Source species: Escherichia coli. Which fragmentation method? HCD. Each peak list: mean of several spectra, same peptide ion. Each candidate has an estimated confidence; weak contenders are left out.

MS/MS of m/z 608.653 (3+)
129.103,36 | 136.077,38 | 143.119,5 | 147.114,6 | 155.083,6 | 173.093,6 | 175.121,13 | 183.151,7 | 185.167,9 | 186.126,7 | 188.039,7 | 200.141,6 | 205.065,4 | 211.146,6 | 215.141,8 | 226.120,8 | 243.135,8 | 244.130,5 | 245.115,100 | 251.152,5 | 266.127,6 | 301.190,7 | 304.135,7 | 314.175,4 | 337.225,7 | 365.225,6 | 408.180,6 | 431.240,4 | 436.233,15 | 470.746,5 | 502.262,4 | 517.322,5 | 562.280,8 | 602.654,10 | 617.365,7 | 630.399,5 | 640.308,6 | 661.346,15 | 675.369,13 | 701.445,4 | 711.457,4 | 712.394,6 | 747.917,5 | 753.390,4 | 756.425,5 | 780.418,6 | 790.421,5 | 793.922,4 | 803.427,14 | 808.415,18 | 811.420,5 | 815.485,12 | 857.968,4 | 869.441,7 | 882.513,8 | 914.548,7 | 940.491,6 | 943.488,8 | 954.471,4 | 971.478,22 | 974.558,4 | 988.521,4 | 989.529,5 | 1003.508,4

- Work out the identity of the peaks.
  175.121 (y1) | 431.240 (y3) | 562.280 (y4) | 675.369 (y5) | 803.427 (y6) | 940.491 (y7) | 470.746 (y7(2+)) | 712.394 (y11(2+)) | 747.917 (y12(2+)) | 753.390 (b7-H2O) | 502.262 (b9-H2O(2+)) | 173.093 (a2) | 602.654 (precursor-H2O(3+))

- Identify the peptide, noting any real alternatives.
  EAEAKEILHQLMQQR
Conf.: confident

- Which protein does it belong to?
  Soluble lytic murein transglycosylase (slt, P0AGC3), residues 362 to 376.

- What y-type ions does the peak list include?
  y1, y3, y4, y5, y6, y7, y11 and y12.